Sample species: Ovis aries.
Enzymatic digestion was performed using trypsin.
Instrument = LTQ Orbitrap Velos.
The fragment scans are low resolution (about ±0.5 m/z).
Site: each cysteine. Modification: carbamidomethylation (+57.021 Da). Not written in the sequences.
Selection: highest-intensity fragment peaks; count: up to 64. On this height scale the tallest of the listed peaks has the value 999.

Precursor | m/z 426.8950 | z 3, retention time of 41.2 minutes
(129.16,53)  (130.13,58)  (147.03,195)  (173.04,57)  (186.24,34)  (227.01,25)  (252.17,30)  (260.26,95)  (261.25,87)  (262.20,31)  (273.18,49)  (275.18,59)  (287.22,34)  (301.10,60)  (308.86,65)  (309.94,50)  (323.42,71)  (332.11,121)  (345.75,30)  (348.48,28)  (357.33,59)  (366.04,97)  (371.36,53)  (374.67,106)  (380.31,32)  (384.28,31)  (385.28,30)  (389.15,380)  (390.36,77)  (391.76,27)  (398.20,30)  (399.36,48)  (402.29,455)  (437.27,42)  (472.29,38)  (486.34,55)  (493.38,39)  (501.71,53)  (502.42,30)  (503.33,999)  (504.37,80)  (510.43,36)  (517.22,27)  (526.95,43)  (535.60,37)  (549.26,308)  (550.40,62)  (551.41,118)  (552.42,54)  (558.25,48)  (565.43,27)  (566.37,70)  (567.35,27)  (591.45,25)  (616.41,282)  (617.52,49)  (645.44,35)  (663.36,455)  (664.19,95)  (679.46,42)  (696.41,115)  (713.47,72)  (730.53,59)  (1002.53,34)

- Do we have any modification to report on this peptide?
  None.

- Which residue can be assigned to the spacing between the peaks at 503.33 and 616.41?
  It works out to 113.08, which fits leucine or isoleucine (L/I) (residue mass 113.08).

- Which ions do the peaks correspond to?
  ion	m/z
y1-H2O	129.16
y1-NH3	130.13
y1	147.03
b2	186.24
y2	260.26
b5++	275.18
b3	287.22
y5++	308.86
b6++	332.11
y6++	366.04
y3-H2O	371.36
b4-H2O	384.28
y3 or b7++	389.15
b4	402.29
y4-NH3	486.34
y4	503.33
y4 isotope	504.37
b9++	510.43
b5	549.26
b5 isotope	550.40
y5	616.41
y5 isotope	617.52
b6	663.36
b6 isotope	664.19
y6-NH3	713.47
y6	730.53
b9-NH3	1002.53

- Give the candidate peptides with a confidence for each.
  KGTDFNLNELK (almost certain)